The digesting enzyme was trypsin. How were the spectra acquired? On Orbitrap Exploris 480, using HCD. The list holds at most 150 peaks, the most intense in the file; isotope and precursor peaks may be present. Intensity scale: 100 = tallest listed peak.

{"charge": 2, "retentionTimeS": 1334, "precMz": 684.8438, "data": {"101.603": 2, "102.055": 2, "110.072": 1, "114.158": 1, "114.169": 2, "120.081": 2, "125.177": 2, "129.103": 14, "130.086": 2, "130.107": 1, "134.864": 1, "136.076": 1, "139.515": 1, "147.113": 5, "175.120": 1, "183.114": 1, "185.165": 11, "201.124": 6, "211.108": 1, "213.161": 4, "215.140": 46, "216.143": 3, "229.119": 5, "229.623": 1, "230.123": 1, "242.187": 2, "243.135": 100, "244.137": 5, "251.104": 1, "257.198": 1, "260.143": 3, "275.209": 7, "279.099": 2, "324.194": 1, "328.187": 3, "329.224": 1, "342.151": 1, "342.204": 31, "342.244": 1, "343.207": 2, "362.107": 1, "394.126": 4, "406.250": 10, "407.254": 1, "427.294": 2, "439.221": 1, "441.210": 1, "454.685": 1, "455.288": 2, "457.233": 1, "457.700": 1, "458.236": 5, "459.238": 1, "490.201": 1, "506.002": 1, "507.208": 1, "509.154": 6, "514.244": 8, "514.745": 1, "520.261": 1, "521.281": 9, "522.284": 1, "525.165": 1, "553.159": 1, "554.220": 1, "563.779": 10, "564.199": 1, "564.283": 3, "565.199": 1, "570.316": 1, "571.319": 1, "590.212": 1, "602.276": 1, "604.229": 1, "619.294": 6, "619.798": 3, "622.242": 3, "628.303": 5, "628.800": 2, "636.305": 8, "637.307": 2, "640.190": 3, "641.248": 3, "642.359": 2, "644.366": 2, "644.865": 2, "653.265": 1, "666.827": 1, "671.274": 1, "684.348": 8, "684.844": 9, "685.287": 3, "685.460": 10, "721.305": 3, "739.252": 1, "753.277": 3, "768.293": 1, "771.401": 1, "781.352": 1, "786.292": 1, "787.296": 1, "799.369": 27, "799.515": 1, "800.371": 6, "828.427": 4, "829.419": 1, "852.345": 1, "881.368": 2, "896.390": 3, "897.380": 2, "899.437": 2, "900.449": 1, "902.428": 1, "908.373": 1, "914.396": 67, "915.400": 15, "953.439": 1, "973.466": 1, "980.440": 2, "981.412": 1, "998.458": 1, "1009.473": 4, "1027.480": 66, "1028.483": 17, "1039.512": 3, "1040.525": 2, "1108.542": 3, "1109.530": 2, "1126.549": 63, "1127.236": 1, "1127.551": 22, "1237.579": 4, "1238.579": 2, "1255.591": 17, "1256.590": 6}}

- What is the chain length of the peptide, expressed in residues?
  The peptide has 11 residues.

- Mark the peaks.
  147.113 → y1 +K
275.209 → y2 +K
406.250 → y3 +M
521.281 → y4 +D
636.305 → y5 +D
799.369 → y6 +Y
914.396 → y7 +D
457.700 → y7++
1027.480 → y8 +I
514.244 → y8++
1126.549 → y9 +V
563.779 → y9++
1255.591 → y10 +E
628.303 → y10++
243.135 → b2 +IE
342.204 → b3 +V
455.288 → b4 +I
570.316 → b5 +D
129.103 → y1-H2O
130.086 → y1-NH3
257.198 → y2-H2O
781.352 → y6-H2O
896.390 → y7-H2O
1009.473 → y8-H2O
1108.542 → y9-H2O
1109.530 → y9-NH3
1237.579 → y10-H2O
619.294 → y10-H2O++
324.194 → b3-H2O
215.140 → a2
427.294 → a4
684.844 → p++
185.165 → int(VI-CO)
201.124 → int(EV-CO)
211.108 → int(EV-H2O)
213.161 → int(VI)
229.119 → int(EV)
251.104 → int(DY-CO)
260.143 → int(MK)
279.099 → int(DY)
328.187 → int(VID)
394.126 → int(DYD)
457.233 → int(EVID)
490.201 → int(DDMK)
507.208 → int(IDYD)
509.154 → int(DYDD)
525.165 → int(YDDM)
102.055 → imm(E)
136.076 → imm(Y)
130.107 → y1-H2O M+1
216.143 → a2 M+1
230.123 → int(EV) M+1
244.137 → b2 M+1
343.207 → b3 M+1
407.254 → y3 M+1
514.745 → y8++ M+1
522.284 → y4 M+1
564.283 → y9++ M+1
619.798 → y10-H2O++ M+1
628.800 → y10++ M+1
637.307 → y5 M+1
800.371 → y6 M+1
915.400 → y7 M+1
1028.483 → y8 M+1
1127.551 → y9 M+1
1238.579 → y10-H2O M+1
1256.590 → y10 M+1

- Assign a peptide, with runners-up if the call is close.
  1. IEVIDYDDMKK	near certain, 99%
Further peaks fit a co-eluting peptide: FADTGESEAASSAGEALPGER [z=3] - y1 175.120, y4 458.236, y5 571.319, y6 642.359, y7 771.401, y8 828.427, b9 908.373